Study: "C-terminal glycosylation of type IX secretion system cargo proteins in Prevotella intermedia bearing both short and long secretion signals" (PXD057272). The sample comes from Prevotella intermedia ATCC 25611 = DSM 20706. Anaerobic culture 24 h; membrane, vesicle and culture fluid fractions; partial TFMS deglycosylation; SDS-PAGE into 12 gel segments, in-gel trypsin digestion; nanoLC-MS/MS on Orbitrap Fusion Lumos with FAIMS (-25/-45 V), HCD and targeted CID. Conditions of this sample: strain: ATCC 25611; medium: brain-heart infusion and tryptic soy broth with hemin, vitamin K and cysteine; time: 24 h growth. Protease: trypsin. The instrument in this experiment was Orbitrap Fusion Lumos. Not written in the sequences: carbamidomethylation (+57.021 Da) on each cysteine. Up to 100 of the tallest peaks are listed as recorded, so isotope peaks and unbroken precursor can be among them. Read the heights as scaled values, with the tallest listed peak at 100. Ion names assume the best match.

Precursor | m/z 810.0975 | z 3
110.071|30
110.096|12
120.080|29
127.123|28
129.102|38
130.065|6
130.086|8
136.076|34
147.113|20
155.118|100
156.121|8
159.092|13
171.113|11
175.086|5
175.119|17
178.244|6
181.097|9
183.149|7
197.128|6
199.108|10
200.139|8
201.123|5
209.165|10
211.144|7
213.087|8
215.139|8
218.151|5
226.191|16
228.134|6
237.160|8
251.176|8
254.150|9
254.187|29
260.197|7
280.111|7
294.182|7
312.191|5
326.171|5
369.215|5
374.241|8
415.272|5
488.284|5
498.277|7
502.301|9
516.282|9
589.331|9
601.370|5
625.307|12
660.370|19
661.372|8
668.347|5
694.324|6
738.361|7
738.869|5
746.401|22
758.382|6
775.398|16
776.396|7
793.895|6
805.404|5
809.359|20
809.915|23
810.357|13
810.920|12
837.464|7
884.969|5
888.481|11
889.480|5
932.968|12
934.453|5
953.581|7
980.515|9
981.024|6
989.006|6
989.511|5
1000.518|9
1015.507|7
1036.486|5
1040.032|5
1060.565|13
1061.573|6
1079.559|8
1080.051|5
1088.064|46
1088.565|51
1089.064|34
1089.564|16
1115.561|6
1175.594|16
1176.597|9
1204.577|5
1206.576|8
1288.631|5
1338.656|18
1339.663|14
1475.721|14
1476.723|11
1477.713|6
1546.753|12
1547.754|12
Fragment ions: 147.113 y1 +K, 260.197 y2 +I, 374.241 y3 +N, 502.301 y5 +GA, 589.331 y6 +S, 660.370 y7 +A, 775.398 y8 +D, 888.481 y9 +L, 1060.565 y11 +TA, 1175.594 y12 +D, 1338.656 y13 +Y, 1475.721 y14 +H, 738.361 y14++, 1546.753 y15 +A, 989.006 y19++, 1088.064 y21++ +PT, 155.118 b1 +(+26)-K, 254.187 b2 +V, 953.581 b9, 884.969 b16++, 129.102 y1-H2O, 130.086 y1-NH3, 237.160 b2-NH3, 127.123 a1, 226.191 a2, 171.113 internal IG, 181.097 internal PT-H2O, 197.128 internal VP, 199.108 internal PT, 200.139 internal NI-CO, 215.139 internal TI, 228.134 internal NI, 294.182 internal PTI-H2O, 312.191 internal PTI, 369.215 internal PTIG, 516.282 internal PTIGF, 110.071 imm(H), 120.080 imm(F), 136.076 imm(Y), 156.121 b1 M+1, 661.372 y7 M+1, 738.869 y14++ M+1, 776.396 y8 M+1, 889.480 y9 M+1, 989.511 y19++ M+1, 1061.573 y11 M+1, 1088.565 y21++ M+1, 1089.064 y21++ M+2, 1089.564 y21++ M+3, 1176.597 y12 M+1, 1339.663 y13 M+1, 1476.723 y14 M+1, 1547.754 y15 M+1
Best candidate: (+26)-KVPTIGFIAHYDTALDASGANIK [high, 85%]
Mods: an acetaldehyde adduct on the N-terminus; Monoisotopic mass: 2427.2798 Da; Precursor error: -3.8 ppm; Explained intensity: 68%; Order not shown by the fragments: P3-T4, I5-I8, T13-A14, G19-A20